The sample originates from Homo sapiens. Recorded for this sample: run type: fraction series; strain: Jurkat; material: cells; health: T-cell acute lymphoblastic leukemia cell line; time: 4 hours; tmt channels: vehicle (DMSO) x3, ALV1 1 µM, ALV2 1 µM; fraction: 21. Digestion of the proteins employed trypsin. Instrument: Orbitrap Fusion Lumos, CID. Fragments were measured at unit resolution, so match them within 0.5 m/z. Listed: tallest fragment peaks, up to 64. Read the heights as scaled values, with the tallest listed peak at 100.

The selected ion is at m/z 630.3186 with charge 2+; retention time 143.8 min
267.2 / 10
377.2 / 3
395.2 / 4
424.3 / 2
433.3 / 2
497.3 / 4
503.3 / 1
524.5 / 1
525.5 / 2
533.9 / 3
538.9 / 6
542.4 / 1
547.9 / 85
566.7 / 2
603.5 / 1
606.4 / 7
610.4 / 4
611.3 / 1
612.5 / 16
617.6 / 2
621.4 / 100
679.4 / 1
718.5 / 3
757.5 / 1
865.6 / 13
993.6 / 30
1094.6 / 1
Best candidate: (tmt)-LC(cam)QSFQTF - very strong
Modified residues: a TMT 6/10/11-plex tag on the N-terminus and carbamidomethylation on C2 | Formula: C54[13C]4H87N12[15N]O16S | Calculated monoisotopic mass: 1258.6219 Da | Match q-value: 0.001 | Observed mass: 1258.623 Da | Peptide ends: one end was not made by the enzyme | Order not shown by the fragments: L1-C2, Q3-S4
Fragment annotation: 267.2 y2 | 395.2 y3 | 503.3 b2 | 718.5 b4 | 865.6 b5 | 993.6 b6 | 1094.6 b7 | 377.2 y3-H2O | 621.4 p-H2O²⁺